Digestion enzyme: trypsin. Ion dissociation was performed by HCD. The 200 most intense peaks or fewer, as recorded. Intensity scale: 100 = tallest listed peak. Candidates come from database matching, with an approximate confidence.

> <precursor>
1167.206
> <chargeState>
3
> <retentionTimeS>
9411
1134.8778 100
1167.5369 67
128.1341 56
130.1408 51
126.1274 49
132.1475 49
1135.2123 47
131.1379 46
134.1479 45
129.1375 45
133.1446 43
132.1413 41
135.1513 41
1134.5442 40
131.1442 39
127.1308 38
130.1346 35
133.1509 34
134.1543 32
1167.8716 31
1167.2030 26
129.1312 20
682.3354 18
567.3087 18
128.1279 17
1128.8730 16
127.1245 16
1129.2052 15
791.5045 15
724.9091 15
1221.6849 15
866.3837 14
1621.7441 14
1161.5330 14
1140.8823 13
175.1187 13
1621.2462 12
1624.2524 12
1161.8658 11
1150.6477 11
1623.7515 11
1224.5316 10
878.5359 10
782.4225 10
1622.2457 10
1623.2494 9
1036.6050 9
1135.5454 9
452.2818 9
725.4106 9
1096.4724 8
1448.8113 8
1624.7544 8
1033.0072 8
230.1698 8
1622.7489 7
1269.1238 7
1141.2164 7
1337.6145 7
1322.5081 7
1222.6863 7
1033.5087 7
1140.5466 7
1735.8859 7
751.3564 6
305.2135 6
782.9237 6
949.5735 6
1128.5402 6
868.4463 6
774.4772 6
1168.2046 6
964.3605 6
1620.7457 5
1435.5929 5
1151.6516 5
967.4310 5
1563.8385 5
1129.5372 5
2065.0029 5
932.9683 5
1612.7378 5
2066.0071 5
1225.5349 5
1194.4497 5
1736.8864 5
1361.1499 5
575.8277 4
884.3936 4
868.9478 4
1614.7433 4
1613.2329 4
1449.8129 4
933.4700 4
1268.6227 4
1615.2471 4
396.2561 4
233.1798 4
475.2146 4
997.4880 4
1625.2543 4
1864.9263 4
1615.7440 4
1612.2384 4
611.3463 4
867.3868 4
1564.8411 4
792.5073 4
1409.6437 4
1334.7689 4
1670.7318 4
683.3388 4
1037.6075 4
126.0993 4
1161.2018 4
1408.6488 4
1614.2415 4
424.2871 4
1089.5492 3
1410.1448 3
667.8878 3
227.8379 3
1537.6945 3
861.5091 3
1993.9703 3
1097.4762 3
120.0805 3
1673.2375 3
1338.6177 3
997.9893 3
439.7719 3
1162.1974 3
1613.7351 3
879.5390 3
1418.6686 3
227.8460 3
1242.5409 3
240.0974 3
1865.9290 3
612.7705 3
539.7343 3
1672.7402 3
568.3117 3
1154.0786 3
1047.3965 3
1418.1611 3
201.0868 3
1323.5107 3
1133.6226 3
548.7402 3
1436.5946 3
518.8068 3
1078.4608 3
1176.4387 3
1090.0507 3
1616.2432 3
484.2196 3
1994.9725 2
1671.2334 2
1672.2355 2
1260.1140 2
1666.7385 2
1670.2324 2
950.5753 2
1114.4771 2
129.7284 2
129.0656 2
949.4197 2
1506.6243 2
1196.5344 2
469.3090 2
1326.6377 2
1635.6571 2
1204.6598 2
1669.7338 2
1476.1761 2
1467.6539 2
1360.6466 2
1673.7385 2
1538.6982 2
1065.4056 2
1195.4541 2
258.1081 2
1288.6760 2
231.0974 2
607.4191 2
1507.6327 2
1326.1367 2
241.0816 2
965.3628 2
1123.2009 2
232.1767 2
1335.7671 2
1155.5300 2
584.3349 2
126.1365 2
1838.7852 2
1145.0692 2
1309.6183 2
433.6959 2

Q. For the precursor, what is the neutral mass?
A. The expression (m/z − 1.00728) × 3 evaluates to 3498.596 Da.

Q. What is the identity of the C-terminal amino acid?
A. That is arginine (R).

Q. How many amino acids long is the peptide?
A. Residue count: 26.

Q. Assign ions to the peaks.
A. y1 (175.1187); y2 (607.4191); y4 (791.5045); y4^2 (396.2561); y5 (878.5359); y5^2 (439.7719); y6 (949.5735); y7 (1036.6050); y7^2 (518.8068); y8 (1150.6477); y8^2 (575.8277); y9 (1221.6849); y9^2 (611.3463); y10 (1334.7689); y10^2 (667.8878); y11 (1448.8113); y11^2 (724.9091); y12 (1563.8385); y12^2 (782.4225); y14 (1735.8859); y14^2 (868.4463); y15 (1864.9263); y15^2 (932.9683); y16 (1993.9703); y16^2 (997.4880); y17 (2065.0029); y17^2 (1033.0072); y18^2 (1089.5492); y21^2 (1268.6227); y22^2 (1326.1367); y23^2 (1409.6437); b1 (452.2818); b2 (567.3087); b3 (682.3354); b5 (964.3605); b6 (1065.4056); b7 (1194.4497); b8 (1322.5081); b9 (1435.5929); b10 (1506.6243); b11 (1635.6571); y4-17 (774.4772); y5-17 (861.5091); y8-17 (1133.6226); y9-17 (1204.6598); y19-17^2 (1145.0692); y21-17^2 (1260.1140); y23-98^2 (1360.6466); y24-98^2 (1418.1611); b4-98 (751.3564); b5-98 (866.3837); b6-98 (967.4310); b6-18 (1047.3965); b7-98 (1096.4724); b7-18 (1176.4387); b8-98 (1224.5316); b9-98 (1337.6145); b10-98 (1408.6488); b11-98 (1537.6945); b12-98 (1666.7385); b14-98 (1838.7852); a1 (424.2871); parent-98^3 (1134.5442); parent-18^3 (1161.2018); parent-17^3 (1161.5330); parent^3 (1167.2030); int AE (201.0868); int TE (231.0974); int EQ-18 (240.0974); int EQ (258.1081); imm(F) (120.0805); tag ion (305.2135); tag reporter (126.1274); tag reporter (126.1365); tag reporter (127.1245); tag reporter (127.1308); tag reporter (128.1279); tag reporter (128.1341); tag reporter (129.1312); tag reporter (129.1375); tag reporter (130.1346); tag reporter (130.1408); tag reporter (131.1379); tag reporter (131.1442); tag reporter (132.1413); tag reporter (132.1475); tag reporter (133.1446); tag reporter (133.1509); tag reporter (134.1479); tag reporter (134.1543); tag reporter (135.1513); b2 isotope (568.3117); b3 isotope (683.3388); y11^2 isotope (725.4106); y12^2 isotope (782.9237); y4 isotope (792.5073); b5-98 isotope (867.3868); y14^2 isotope (868.9478); y5 isotope (879.5390); y15^2 isotope (933.4700); y6 isotope (950.5753); b5 isotope (965.3628); y16^2 isotope (997.9893); y17^2 isotope (1033.5087); y7 isotope (1037.6075); y18^2 isotope (1090.0507); b7-98 isotope (1097.4762); parent-98^3 isotope (1134.8778); parent-98^3 2nd isotope (1135.2123); parent-98^3 3rd isotope (1135.5454); y8 isotope (1151.6516); parent-17^3 isotope (1161.8658); parent-17^3 2nd isotope (1162.1974); parent^3 isotope (1167.5369); parent^3 2nd isotope (1167.8716); parent^3 3rd isotope (1168.2046); b7 isotope (1195.4541); y9 isotope (1222.6863); b8-98 isotope (1225.5349); y21^2 isotope (1269.1238); b8 isotope (1323.5107); y22^2 isotope (1326.6377); y10 isotope (1335.7671); b9-98 isotope (1338.6177); y23-98^2 isotope (1361.1499); y23^2 isotope (1410.1448); y24-98^2 isotope (1418.6686); b9 isotope (1436.5946); y11 isotope (1449.8129); b10 isotope (1507.6327); b11-98 isotope (1538.6982); y12 isotope (1564.8411); y14 isotope (1736.8864); y15 isotope (1865.9290); y16 isotope (1994.9725); y17 isotope (2066.0071)

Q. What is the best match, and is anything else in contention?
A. [TMTpro]-FDDS[Phospho]DTEQIAEEGDDNLANSASPSK[TMTpro]R [confident, 99%]

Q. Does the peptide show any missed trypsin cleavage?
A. Yes: after K25 (1 in all).

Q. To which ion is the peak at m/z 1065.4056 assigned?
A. The ion observed at m/z 1065.4056 is b6. It represents the first 6 residues (FDDSDT), charge 1+.